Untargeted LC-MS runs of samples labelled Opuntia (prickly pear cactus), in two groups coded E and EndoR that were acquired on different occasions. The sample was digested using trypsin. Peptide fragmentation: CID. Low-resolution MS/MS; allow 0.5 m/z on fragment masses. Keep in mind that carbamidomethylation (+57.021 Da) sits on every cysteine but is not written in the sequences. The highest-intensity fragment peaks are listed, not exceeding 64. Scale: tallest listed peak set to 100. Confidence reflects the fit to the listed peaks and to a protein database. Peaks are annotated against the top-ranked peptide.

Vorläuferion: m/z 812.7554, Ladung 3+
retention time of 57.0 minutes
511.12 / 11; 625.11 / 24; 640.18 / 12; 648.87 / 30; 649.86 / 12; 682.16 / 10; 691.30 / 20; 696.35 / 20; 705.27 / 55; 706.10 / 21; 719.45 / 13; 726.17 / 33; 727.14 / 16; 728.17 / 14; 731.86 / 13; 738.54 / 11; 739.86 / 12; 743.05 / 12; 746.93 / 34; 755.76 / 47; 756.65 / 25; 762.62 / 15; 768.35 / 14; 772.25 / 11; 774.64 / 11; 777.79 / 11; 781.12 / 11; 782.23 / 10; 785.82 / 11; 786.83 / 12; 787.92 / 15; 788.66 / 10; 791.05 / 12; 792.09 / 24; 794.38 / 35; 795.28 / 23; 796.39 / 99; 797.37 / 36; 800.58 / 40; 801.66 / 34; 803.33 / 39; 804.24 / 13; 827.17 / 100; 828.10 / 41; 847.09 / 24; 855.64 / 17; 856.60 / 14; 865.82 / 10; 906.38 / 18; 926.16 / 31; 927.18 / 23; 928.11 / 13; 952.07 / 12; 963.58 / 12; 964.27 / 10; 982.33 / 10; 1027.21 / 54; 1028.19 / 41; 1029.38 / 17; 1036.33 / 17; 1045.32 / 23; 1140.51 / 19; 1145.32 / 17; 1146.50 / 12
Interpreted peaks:
mz,ion
625.11,y5
726.17,y6 +T
827.17,y7 +T
926.16,y8 +V
1027.21,y9 +T
1140.51,y10 +I
511.12,b5
982.33,b9
648.87,b12++ +GQE
705.27,b13++ +I
755.76,b14++ +T
855.64,b16++ +VT
906.38,b17++ +T
1045.32,b19++ +DY
1145.32,b21++ +SI
796.39,b15-H2O++
964.27,b9-H2O or b18++
727.14,y6 13C
828.10,y7 13C
927.18,y8 13C
1028.19,y9 13C
Possible peptides:
  DGKPIQLTEGQEITVTTDYSIK: confident
Modified residues: none; Molecular formula: C106H174N26O39; Calculated monoisotopic mass: 2435.2431 Da; Matched intensity: 49%; Cleavages seen: 10 of 21; Measured neutral mass: 2435.244 Da; Residues whose order the peaks leave open: D1-I5, Q6-E9, G10-E12, D18-Y19, S20-I21